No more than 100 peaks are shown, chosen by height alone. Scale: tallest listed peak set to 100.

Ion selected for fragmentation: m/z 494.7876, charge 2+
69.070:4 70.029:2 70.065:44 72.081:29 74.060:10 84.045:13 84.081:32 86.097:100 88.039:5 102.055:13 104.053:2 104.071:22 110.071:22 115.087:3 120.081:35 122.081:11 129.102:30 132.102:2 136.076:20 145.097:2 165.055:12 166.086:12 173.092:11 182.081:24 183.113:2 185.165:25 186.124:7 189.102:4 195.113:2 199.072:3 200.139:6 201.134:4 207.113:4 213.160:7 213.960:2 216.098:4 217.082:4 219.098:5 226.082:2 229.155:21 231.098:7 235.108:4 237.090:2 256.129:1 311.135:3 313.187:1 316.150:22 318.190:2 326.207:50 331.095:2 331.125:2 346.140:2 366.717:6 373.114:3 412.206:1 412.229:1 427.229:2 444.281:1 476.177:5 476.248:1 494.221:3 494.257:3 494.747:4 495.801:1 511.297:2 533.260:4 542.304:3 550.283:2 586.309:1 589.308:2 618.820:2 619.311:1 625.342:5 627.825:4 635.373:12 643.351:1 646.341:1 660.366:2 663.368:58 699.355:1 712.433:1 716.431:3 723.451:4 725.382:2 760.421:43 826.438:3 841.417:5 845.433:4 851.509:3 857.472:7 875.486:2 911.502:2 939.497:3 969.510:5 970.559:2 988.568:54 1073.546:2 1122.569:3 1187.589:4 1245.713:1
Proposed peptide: HQRAGLPPL
Confidence in the match: good, 90%
Modifications: none
Monoisotopic mass: 987.5614 Da
Intensity explained: 47%
Backbone bonds with an ion: 6 of 8
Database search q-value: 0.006
Source protein: Serine beta-lactamase-like protein LACTB, mitochondrial (LACTB, P83111)
Position in protein: 28-36
Protein's organism: Homo sapiens
Precursor neutral mass: 987.561 Da
Order taken from the database: R3-G5
Explained peaks: 86.097 [imm L/I]; 663.368 [b6]; 988.568 [p]; 326.207 [y3]; 70.065 [imm P]; 760.421 [b7]; 110.071 [imm H]; 229.155 [y2]; 84.045 [imm Q-NH3]; 635.373 [a6]; 857.472 [b8]; 533.260 [b5-NH3]; 723.451 [y7]; 851.509 [y8]; 132.102 [y1]; 550.283 [b5]; 646.341 [b6-NH3]

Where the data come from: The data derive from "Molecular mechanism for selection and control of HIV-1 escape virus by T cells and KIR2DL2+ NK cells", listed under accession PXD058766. Organisms in this study: Homo sapiens and Human immunodeficiency virus 1. Sample conditions: strain: CD4.221-C*12:02; material: B lymphoblastoid cells; treatment: HIV-1 NL4-3 PolV472A infection; genotype: virus Pol V472A mutant; time: 3 days post infection; extract: HLA class I peptides (W6/32 immunoprecipitation); fraction: odd fraction pool. Peptides analyzed as is, no protease digest. The mass spectrometer used for acquisition was Q Exactive HF.